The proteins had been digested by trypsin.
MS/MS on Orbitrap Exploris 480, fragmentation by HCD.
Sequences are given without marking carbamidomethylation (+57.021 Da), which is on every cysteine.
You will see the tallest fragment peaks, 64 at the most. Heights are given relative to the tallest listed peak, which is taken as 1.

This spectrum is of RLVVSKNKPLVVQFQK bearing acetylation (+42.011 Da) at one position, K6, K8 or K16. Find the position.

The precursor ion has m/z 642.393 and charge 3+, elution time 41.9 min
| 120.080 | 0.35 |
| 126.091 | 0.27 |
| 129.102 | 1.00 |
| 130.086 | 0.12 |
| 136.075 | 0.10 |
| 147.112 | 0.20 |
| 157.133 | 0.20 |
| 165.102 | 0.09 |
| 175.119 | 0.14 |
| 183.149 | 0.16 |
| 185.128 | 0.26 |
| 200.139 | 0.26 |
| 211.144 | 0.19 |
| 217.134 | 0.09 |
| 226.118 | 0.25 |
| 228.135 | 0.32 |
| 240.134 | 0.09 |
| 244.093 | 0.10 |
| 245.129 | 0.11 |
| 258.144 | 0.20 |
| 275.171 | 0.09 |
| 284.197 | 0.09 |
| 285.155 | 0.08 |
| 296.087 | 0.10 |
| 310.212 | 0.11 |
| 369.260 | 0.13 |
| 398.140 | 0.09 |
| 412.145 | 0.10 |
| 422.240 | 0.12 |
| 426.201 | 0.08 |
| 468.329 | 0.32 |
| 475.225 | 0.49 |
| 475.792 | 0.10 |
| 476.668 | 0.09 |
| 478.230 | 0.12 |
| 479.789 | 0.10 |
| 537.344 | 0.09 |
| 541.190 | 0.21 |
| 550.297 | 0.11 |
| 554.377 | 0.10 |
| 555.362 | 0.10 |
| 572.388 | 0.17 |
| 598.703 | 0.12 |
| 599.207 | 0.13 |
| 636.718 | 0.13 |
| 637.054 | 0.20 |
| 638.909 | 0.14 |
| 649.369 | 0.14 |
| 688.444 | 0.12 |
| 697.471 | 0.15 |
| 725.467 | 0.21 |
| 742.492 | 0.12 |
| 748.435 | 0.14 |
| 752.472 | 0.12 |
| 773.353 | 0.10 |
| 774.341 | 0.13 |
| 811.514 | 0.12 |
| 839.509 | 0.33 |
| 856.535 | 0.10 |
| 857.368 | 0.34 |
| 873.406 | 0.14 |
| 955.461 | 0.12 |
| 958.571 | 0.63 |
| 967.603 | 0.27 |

The modification lies on K6, hence RLVVSK[Acetyl]NKPLVVQFQK. Take b6 at 725.467 and b7 at 839.509: this evidence fits K6 and not K8. b7 at 839.509, y8 at 958.571 and b8 at 967.603: consistent with K6, not with K16.

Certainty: good, 90%
Peaks accounted for: 120.080 [immonium F], 126.091 [immonium K(ac)-NH3], 129.102 [y1-H2O], 130.086 [y1-NH3], 147.112 [y1], 258.144 [y2-NH3], 275.171 [y2], 310.212 [int PLV], 369.260 [b3], 422.240 [y3], 468.329 [b4], 475.792 [b8-NH3++], 479.789 [y8++], 550.297 [y4], 555.362 [b5], 636.718 [precursor-NH3+++], 637.054 [precursor-NH3+++ isotope], 638.909 [b11++], 649.369 [y5], 688.444 [b12++], 697.471 [a6], 725.467 [b6], 748.435 [y6], 752.472 [b13++], 811.514 [a7], 839.509 [b7], 958.571 [y8], 967.603 [b8]